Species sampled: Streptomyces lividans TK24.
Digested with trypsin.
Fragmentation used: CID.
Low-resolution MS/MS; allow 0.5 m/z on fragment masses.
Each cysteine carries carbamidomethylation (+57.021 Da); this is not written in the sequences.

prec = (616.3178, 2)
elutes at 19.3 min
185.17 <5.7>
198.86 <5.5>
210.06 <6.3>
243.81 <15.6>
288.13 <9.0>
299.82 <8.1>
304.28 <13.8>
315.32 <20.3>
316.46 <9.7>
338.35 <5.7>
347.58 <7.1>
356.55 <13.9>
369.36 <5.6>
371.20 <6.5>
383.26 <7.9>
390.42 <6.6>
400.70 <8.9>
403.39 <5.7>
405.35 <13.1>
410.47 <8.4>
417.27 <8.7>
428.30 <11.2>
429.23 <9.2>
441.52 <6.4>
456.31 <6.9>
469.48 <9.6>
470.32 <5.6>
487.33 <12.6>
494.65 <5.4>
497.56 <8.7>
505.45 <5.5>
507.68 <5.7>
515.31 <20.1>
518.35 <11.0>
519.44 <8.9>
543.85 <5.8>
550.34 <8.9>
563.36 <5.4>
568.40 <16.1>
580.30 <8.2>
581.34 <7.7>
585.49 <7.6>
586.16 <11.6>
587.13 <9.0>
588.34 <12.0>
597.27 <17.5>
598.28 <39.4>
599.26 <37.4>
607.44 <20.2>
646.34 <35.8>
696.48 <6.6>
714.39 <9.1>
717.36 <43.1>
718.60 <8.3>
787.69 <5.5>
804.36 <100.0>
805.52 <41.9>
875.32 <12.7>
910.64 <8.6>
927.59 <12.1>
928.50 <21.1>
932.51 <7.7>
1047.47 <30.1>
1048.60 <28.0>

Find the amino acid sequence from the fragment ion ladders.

Taking the precursor at m/z 616.3178 with its charge of 2+, we get a neutral mass of 1230.621 Da.

We read the y series from the C-terminus, starting from water plus a proton (19.018):
y2 304.28: +285.26 = possibly E + R, or V + W
y3 417.27: +112.99 = L/I
y4 518.35: +101.08 = T
y5 646.34: +127.99 = K/Q
y6 717.36: +71.02 = A
y7 804.36: +87.00 = S
y8 875.32: +70.96 = A
y9 932.51: +57.19 = G
y10 1047.47: +114.96 = D
Step from the final y ion to the whole peptide (MH+): 184.16 = possibly A + L/I, or P + S

From a start of one proton (1.007), the b ions read from the N-terminal end:
b2 185.17: +184.16 = possibly A + L/I, or P + S
b ion 428.30: +243.13 = possibly D + K/Q, or E + N, or G + W, or R + S
b ion 515.31: +87.01 = S
b ion 586.16: +70.85 = A
b ion 714.39: +128.23 = K/Q
b ion 928.50: +214.11 = possibly D + V, or L/I + T
The last b ion falls 285.12 short of MH+ minus water, which corresponds to possibly E + R, or V + W

Putting the steps together: <184.16>DGASA(K/Q)TL<285.26>. This is not a full sequence. Any L could be I.

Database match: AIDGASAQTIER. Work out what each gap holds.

184.16: AI, 184.121 by calculation
285.26: ER, 285.144 by calculation
Its calculated mass is 1230.620 Da, and the precursor gives 1230.621.

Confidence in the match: 99%
Fragment assignments: 185.17: b2; 304.28: y2; 417.27: y3; 428.30: b5; 515.31: b6; 518.35: y4; 568.40: b7-H2O; 586.16: b7; 607.44: parent-H2O^2; 646.34: y5; 696.48: b8-H2O; 714.39: b8; 717.36: y6; 804.36: y7; 805.52: y7+i; 875.32: y8; 928.50: b10; 932.51: y9; 1047.47: y10